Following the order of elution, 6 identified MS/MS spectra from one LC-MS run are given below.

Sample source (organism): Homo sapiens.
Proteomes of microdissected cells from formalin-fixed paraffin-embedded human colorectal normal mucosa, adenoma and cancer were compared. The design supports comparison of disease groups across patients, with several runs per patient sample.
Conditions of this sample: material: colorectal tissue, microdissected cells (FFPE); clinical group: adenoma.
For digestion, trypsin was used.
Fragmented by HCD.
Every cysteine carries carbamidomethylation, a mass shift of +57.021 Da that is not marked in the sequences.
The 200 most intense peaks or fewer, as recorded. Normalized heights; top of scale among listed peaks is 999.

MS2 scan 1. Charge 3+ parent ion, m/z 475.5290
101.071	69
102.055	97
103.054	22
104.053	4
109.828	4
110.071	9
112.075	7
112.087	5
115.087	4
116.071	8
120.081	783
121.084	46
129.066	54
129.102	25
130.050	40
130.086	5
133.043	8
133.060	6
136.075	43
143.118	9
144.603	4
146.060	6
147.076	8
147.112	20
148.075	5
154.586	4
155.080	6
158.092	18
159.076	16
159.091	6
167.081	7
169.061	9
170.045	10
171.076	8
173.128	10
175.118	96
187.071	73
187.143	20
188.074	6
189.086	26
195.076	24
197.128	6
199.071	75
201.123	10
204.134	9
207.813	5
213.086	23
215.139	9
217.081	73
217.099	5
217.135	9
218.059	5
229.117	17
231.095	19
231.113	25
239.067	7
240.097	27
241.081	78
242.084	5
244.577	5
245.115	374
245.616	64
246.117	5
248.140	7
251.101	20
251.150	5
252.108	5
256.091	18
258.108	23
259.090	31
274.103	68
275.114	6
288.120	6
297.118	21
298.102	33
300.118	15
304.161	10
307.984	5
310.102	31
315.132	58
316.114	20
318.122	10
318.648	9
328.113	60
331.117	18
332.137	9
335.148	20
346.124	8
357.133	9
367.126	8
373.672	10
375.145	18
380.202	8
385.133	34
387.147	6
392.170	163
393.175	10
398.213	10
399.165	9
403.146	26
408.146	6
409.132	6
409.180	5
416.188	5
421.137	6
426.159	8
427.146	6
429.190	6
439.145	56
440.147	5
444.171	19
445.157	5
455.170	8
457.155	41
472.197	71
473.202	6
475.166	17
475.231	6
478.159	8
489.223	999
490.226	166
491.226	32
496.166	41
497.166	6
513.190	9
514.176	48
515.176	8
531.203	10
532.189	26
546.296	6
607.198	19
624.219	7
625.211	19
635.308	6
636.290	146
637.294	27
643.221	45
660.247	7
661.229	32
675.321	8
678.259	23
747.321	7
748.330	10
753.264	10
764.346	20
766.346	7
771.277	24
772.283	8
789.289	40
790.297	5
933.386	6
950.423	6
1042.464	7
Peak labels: y1 +R 175.118, y2 +C 335.148, y3 +G 392.170, y4 +P 489.223, y4^2 245.115, y5 +F 636.290, y5^2 318.648, y6 +Q 764.346, b2 +EE 259.090, b3 +S 346.124, b5 +EG 532.189, b6 +E 661.229, b7 +Q 789.289, y1-NH3 158.092, y2-NH3 318.122, y3-NH3 375.145, y4-NH3 472.197, y6-NH3 747.321, y8-NH3 933.386, b2-H2O 241.081, b3-H2O 328.113, b4-H2O 457.155, b5-H2O 514.176, b6-H2O 643.221, b7-H2O 771.277, a1 102.055, a2 231.095, int PG 155.080, int EG-CO 159.076, int EG-H2O 169.061, int EG 187.071, int ES-CO 189.086, int ES-H2O 199.071, int ES 217.081, int GC 218.059, int EQ-H2O 240.097, int SEG-H2O 256.091, int EQ 258.108, int SEG 274.103, int GEQ-H2O 297.118, int EGE-H2O 298.102, int GEQ 315.132, int EGE 316.114, int ESEG 403.146, int EGEQ 444.171, imm. Q 101.071, imm. R-NH3 112.087, imm. F 120.081, imm. C(cam) 133.043, imm. F isotope 121.084, int EG isotope 188.074, b2-H2O isotope 242.084, y4^2 isotope 245.616, y4^2 2nd isotope 246.117, y3 isotope 393.175, y4-NH3 isotope 473.202, y4 isotope 490.226, y4 2nd isotope 491.226, b5-H2O isotope 515.176, y5 isotope 637.294, b7-H2O isotope 772.283, b7 isotope 790.297
Best match: EESEGEQFPGCR
Confidence: 0.99
Other possibilities: n/a
PTMs: only the fixed ones
Theoretical neutral mass: 1423.5674 Da
Matched intensity: 80%
Protein match: Spondin-1 (SPON1, Q9HCB6)

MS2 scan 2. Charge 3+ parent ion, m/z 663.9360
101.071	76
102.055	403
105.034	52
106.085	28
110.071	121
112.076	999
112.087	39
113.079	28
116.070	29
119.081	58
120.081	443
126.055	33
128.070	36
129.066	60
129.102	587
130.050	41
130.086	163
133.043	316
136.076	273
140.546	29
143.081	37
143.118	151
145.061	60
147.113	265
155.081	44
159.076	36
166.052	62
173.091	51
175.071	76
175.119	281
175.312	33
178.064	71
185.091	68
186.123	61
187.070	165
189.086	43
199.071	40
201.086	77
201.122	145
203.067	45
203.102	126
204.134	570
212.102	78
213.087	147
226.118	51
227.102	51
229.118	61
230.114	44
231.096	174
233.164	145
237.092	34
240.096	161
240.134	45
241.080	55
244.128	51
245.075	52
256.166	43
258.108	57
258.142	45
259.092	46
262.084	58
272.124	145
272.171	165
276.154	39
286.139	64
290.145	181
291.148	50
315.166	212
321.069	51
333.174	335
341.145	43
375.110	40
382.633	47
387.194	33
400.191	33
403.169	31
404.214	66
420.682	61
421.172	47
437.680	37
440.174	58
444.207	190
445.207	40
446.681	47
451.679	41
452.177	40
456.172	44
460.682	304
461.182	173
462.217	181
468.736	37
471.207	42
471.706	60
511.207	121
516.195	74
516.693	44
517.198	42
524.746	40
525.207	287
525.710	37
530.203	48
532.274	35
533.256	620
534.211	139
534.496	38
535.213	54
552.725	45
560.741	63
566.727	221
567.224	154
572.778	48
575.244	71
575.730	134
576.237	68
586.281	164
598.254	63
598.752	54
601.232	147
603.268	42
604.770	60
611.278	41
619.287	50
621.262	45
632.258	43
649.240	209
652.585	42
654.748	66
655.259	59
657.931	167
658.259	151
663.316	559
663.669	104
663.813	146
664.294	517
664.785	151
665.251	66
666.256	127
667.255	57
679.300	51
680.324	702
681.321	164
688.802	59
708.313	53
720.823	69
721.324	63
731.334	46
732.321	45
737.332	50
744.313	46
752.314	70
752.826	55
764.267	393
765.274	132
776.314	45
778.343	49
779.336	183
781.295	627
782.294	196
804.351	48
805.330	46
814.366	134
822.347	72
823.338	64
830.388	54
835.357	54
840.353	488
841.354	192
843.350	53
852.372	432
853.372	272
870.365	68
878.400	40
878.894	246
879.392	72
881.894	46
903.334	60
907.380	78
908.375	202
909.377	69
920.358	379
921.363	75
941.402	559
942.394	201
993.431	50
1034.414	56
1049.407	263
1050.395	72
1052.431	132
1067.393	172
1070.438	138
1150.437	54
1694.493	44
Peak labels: y1 +K 147.113, y2 +G 204.134, y3 +E 333.174, y4 +E 462.217, y5 +A 533.256, y6 +F 680.324, y7 +C 840.353, y7^2 420.682, y8 +T 941.402, y8^2 471.207, y9 +E 1070.438, y14^2 814.366, b7 920.358, b7^2 460.682, b8 +E 1049.407, b8^2 525.207, b9 +T 1150.437, b9^2 575.730, y1-H2O 129.102, y1-NH3 130.086, y2-H2O 186.123, y3-H2O 315.166, y4-H2O 444.207, y7-H2O 822.347, y9-H2O 1052.431, b7-NH3 903.334, b7-H2O^2 451.679, b8-H2O^2 516.195, b9-H2O^2 566.727, prec-H2O^3 657.931, int AD-CO 159.076, int AE-CO 173.091, int AD 187.070, int AE 201.086, int ET-CO 203.102, int ET-H2O 213.087, int ET 231.096, int KE-H2O 240.134, int EE-H2O 241.080, int DK 244.128, int KE 258.142, int EE 259.092, int TC 262.084, imm. E 102.055, imm. F 120.081, imm. C(cam) 133.043, y4-H2O isotope 445.207, b7-H2O^2 isotope 452.177, b7^2 isotope 461.182, b8-H2O^2 isotope 516.693, b8-H2O^2 2nd isotope 517.198, b8^2 isotope 525.710, b9-H2O^2 isotope 567.224, b9^2 isotope 576.237, prec-H2O^3 isotope 658.259, y6 isotope 681.321, y7 isotope 841.354, b7 isotope 921.363
Best match: [+42.0106]-CCKADDKETCFAEEGK
Confidence: 0.95
Other possibilities: n/a
PTMs: acetylation on the N-terminus
Theoretical neutral mass: 1988.7914 Da
Matched intensity: 45%
Protein match: Albumin (ALB, P02768)
Looks chimeric with: STTQELMEDDR, 2+, precursor 662.79. Ions: y1 175.119, b2 189.086, y2 290.145, y4 534.211, y5 665.251, y6 778.343, y7 907.380

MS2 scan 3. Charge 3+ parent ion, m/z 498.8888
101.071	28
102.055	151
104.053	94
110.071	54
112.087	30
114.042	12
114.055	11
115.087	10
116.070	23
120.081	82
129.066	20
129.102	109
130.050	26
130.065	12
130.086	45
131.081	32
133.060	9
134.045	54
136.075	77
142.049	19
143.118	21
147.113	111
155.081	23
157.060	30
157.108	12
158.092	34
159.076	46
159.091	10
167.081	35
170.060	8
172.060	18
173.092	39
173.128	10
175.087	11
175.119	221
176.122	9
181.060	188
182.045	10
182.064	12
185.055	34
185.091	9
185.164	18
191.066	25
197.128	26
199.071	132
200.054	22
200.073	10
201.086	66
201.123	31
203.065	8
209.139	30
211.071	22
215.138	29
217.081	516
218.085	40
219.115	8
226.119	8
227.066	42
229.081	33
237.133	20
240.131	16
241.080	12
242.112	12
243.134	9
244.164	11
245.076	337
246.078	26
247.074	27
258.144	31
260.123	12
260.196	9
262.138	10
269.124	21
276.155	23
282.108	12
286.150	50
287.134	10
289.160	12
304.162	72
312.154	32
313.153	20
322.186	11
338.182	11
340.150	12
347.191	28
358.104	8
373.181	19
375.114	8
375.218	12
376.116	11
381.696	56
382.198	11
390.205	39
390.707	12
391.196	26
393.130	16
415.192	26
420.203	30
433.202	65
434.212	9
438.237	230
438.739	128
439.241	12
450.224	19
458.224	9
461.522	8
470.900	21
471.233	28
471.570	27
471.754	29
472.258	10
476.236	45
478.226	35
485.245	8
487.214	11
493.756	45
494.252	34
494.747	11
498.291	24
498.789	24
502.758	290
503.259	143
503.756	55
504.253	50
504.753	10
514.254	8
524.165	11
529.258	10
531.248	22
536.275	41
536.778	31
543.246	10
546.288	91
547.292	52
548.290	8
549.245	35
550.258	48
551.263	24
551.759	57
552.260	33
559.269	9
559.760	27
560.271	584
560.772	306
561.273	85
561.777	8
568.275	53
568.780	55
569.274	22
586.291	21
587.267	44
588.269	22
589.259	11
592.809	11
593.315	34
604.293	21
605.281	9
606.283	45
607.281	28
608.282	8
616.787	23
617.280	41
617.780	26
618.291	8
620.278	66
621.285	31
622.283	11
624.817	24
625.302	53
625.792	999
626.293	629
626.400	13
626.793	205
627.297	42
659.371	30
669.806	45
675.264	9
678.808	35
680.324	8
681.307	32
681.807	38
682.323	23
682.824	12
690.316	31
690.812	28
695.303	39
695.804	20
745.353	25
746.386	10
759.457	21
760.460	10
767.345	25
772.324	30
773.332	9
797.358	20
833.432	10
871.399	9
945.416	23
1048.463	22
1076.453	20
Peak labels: y1 +R 175.119, y2 +E 304.162, y3 +S 391.196, y4 +S 478.226, y5 +Q 606.283, y6^2 +R 381.696, y7^2 +L 438.237, y8^2 +E 502.758, y9^2 +D 560.271, y10^2 +M 625.792, y11^2 +E 690.316, b2 +DE 245.076, b3 +M 376.116, y1-H2O 157.108, y1-NH3 158.092, y2-H2O 286.150, y2-NH3 287.134, y3-H2O 373.181, y5-NH3 589.259, y6-NH3 745.353, y8-H2O^2 493.756, y9-NH3^2 551.759, y10-H2O^2 616.787, y10-NH3^2 617.280, y11-H2O^2 681.307, y11-NH3^2 681.807, b2-H2O 227.066, b3-H2O 358.104, a2 217.081, int EL-CO 215.138, int EL 243.134, int MD 247.074, imm. Q 101.071, imm. E 102.055, imm. M 104.053, imm. R-NH3 112.087, y1 isotope 176.122, a2 isotope 218.085, b2 isotope 246.078, y6^2 isotope 382.198, y7^2 isotope 438.739, y7^2 2nd isotope 439.241, y8^2 isotope 503.259, y9-NH3^2 isotope 552.260, y9^2 isotope 560.772, y9^2 2nd isotope 561.273, y9^2 3rd isotope 561.777, y5 isotope 607.281, y5 2nd isotope 608.282, y10-NH3^2 isotope 617.780, y10^2 isotope 626.293, y10^2 2nd isotope 626.793, y10^2 3rd isotope 627.297, y11^2 isotope 690.812
Best match: DEMDELRQSSER
Confidence: 0.99
Other possibilities: n/a
PTMs: none
Theoretical neutral mass: 1493.6416 Da
Matched intensity: 60%
Protein match: Protein Hook homolog 2 (HOOK2, Q96ED9)

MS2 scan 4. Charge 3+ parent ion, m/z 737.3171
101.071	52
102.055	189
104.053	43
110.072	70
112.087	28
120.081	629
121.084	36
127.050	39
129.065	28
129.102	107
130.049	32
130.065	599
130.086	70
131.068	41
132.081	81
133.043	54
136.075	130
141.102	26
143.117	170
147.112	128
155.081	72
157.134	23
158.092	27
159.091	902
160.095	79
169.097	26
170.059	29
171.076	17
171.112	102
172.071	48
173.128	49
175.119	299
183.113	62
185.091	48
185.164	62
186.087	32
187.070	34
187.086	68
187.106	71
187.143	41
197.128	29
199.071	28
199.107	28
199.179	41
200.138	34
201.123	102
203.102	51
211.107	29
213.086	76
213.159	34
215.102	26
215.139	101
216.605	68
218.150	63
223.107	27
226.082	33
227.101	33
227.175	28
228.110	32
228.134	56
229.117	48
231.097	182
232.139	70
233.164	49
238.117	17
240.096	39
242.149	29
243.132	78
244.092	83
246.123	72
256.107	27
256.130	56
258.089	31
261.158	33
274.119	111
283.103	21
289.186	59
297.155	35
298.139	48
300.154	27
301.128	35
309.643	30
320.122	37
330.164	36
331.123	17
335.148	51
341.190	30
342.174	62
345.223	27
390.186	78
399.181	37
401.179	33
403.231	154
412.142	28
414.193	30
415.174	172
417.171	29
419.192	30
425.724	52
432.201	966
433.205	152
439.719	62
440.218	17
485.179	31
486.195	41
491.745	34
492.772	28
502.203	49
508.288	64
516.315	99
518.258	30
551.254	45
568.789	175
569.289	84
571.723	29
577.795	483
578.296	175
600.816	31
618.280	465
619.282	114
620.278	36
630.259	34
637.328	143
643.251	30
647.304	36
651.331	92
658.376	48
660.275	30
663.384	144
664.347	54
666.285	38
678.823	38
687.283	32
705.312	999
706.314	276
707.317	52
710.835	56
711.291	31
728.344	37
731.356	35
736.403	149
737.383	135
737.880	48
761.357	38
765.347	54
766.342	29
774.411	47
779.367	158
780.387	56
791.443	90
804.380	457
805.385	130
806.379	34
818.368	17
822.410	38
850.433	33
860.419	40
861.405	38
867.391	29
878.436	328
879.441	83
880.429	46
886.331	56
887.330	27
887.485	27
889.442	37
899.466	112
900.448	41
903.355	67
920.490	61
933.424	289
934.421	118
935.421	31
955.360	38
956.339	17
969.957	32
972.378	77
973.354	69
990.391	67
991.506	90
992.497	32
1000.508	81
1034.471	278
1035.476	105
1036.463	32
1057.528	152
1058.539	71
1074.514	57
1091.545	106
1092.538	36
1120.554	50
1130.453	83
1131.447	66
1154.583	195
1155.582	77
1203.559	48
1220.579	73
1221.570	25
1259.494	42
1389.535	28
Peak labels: y1 +R 175.119, y2 +C 335.148, y3 +P 432.201, y3^2 216.605, y4 +W 618.280, y4^2 309.643, y5 +S 705.312, y6 +V 804.380, y7 +E 933.424, y8 +T 1034.471, b2 +GL 171.112, b3 +G 228.134, b4 +N 342.174, b5 +C 502.203, b7 +SA 660.275, b9 +NE 903.355, b10 +S 990.391, y1-NH3 158.092, y3-H2O 414.193, y3-NH3 415.174, y4-NH3^2 301.128, b5-NH3 485.179, b7-NH3 643.251, b9-NH3 886.331, b10-H2O 972.378, b13-NH3 1389.535, a2 143.117, a3 200.138, int VS-H2O 169.097, int GN 172.071, int AN 186.087, int VS 187.106, int EV-CO 201.123, int TE-CO 203.102, int EV-H2O 211.107, int TE-H2O 213.086, int NE-H2O 226.082, int EV 229.117, int TE 231.097, int NE 244.092, int SW-CO 246.123, int SW-H2O 256.107, int PC 258.089, int SW 274.119, int TEV 330.164, int NES 331.123, imm. E 102.055, imm. R-NH3 112.087, imm. C(cam) 133.043, imm. W 159.091, imm. W isotope 160.095, y3 isotope 433.205, y4 isotope 619.282, y5 isotope 706.314, y5 2nd isotope 707.317, y6 isotope 805.385, b9-NH3 isotope 887.330, y7 isotope 934.421, y7 2nd isotope 935.421, y8 isotope 1035.476
Best match: GLGNCSANESWTEVSWPCR
Confidence: 0.99
Other possibilities: n/a
PTMs: only the fixed ones
Theoretical neutral mass: 2208.9317 Da
Matched intensity: 46%
Protein match: Apoptosis facilitator Bcl-2-like protein 14 (BCL2L14, Q9BZR8)

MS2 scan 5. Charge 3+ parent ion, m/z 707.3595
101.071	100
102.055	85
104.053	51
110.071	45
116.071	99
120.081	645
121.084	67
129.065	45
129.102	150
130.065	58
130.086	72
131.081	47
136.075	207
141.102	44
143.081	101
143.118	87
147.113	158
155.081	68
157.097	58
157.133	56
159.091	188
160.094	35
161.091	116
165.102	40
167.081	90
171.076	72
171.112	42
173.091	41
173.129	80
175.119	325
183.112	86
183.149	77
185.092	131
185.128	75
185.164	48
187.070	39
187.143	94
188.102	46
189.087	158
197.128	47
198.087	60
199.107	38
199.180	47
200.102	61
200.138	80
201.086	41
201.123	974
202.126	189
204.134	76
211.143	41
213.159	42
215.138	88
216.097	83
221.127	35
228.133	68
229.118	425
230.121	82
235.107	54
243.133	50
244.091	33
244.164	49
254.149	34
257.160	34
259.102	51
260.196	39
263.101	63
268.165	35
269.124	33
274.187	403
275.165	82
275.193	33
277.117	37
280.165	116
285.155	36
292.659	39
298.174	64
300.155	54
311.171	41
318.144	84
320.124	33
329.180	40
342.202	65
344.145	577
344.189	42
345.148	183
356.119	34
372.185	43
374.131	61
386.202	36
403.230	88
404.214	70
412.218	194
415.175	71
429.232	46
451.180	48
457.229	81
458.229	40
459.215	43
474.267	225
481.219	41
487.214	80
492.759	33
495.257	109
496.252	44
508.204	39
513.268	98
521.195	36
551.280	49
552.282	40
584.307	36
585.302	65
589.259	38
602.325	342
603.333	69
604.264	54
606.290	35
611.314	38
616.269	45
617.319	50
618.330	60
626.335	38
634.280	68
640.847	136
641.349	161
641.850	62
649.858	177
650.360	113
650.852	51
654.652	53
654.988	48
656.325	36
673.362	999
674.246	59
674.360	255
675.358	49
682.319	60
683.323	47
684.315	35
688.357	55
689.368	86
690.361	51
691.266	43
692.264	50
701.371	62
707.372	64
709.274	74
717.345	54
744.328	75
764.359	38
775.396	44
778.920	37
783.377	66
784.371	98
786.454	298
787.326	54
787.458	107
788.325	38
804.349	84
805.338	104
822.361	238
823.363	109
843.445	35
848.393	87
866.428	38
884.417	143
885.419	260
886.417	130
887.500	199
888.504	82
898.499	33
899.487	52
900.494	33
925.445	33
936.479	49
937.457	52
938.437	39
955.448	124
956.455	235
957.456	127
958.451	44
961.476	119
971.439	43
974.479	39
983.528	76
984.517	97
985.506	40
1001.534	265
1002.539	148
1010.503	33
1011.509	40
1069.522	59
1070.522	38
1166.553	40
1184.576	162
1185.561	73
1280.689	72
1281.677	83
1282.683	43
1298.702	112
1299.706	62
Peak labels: y1 +R 175.119, y2 +V 274.187, y3 +E 403.230, y4 +A 474.267, y5 +Q 602.325, y6 +A 673.362, y7 +L 786.454, y8 +T 887.500, y9 +N 1001.534, y12 +PSI 1298.702, y12^2 649.858, b2 +ST 189.087, b4 +FD 451.180, b5 +G 508.204, b7 +SN 709.274, b8 +I 822.361, y2-NH3 257.160, y3-NH3 386.202, y5-NH3 585.302, y5-H2O^2 292.659, y9-H2O 983.528, y9-NH3 984.517, y9-NH3^2 492.759, y12-H2O 1280.689, y12-NH3 1281.677, y12-H2O^2 640.847, y12-NH3^2 641.349, b2-H2O 171.076, b3-H2O 318.144, b7-H2O 691.266, b8-H2O 804.349, b8-NH3 805.338, a2 161.091, int PS-CO 157.097, int LA-CO 157.133, int PS-H2O 167.081, int AE-CO 173.091, int SI-CO 173.129, int SI-H2O 183.112, int IP-CO 183.149, int PS 185.092, int LA 185.128, int TL-CO 187.143, int NT-CO 188.102, int TL-H2O 197.128, int NT-H2O 198.087, int AQ 200.102, int NI-CO 200.138, int AE 201.086, int SI 201.123, int IP 211.143, int TL 215.138, int NT 216.097, int NI 228.133, int FD-CO 235.107, int GSN 259.102, int FD 263.101, int IPS-H2O 280.165, int IPS 298.174, int AEV 300.155, int INT-H2O 311.171, int FDG 320.124, int INT 329.180, int GSNI 372.185, int DGSN 374.131, int SNIP 412.218, int PSINT 513.268, imm. Q 101.071, imm. E 102.055, imm. F 120.081, imm. F isotope 121.084, int SI isotope 202.126, y5 isotope 603.333, y12-NH3^2 isotope 641.850, y12^2 isotope 650.360, y6 isotope 674.360, y6 2nd isotope 675.358, y7 isotope 787.458, b8 isotope 823.363, y8 isotope 888.504, y9 isotope 1002.539, y12-NH3 isotope 1282.683, y12 isotope 1299.706
Best match: STFDGSNIPSINTLAQAEVR
Confidence: 0.99
Other possibilities: n/a
PTMs: none
Theoretical neutral mass: 2119.0546 Da
Matched intensity: 56%
Protein match: Hepatocyte nuclear factor 4-gamma (HNF4G, Q14541)
Looks chimeric with: DIDLATTMFEAGK, 2+, precursor 706.34. Ions: y1 147.113, y2 204.134, b2 229.118, b3 344.145, y4 404.214, b4 457.229, y5 551.280, y6 682.319, y8 884.417, y9 955.448

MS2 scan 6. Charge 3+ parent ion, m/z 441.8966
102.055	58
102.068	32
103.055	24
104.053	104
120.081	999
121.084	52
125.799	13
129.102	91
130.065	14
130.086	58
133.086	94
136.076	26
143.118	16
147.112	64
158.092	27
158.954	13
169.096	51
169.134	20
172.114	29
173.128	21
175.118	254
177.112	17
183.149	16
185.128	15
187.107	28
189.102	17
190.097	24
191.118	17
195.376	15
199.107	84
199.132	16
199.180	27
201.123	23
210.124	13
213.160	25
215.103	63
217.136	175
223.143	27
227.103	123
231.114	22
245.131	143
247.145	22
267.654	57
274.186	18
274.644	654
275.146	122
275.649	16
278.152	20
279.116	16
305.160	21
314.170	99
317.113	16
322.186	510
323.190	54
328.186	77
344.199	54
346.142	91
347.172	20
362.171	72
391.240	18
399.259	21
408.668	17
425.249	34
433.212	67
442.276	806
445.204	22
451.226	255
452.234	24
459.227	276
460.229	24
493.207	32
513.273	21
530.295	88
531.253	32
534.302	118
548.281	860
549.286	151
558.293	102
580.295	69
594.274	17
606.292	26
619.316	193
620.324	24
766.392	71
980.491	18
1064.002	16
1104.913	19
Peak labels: y1 +R 175.118, y2 +F 322.186, y3 +E 451.226, y4 +P 548.281, y4^2 274.644, y5 +A 619.316, y6 +F 766.392, y8 +DV 980.491, b2 +ML 245.131, b3 +V 344.199, b4 +D 459.227, b5 +V 558.293, y1-NH3 158.092, y2-NH3 305.160, y4-NH3 531.253, a2 217.136, a5 530.295, int AP 169.096, int VD-CO 187.107, int PE-CO 199.107, int LV 213.160, int VD 215.103, int PE 227.103, int VF 247.145, int VDV 314.170, int LVD 328.186, int DVF 362.171, int FAPE 445.204, imm. E 102.055, imm. M 104.053, imm. F 120.081, imm. F isotope 121.084, y4^2 isotope 275.146, y4^2 2nd isotope 275.649, y2 isotope 323.190, b4 isotope 460.229, y4 isotope 549.286, y5 isotope 620.324
Best match: MLVDVFAPEFR
Confidence: 0.99
Other possibilities: n/a
PTMs: none
Theoretical neutral mass: 1322.6693 Da
Matched intensity: 72%
Protein match: WASH complex subunit 4 (WASHC4, Q2M389)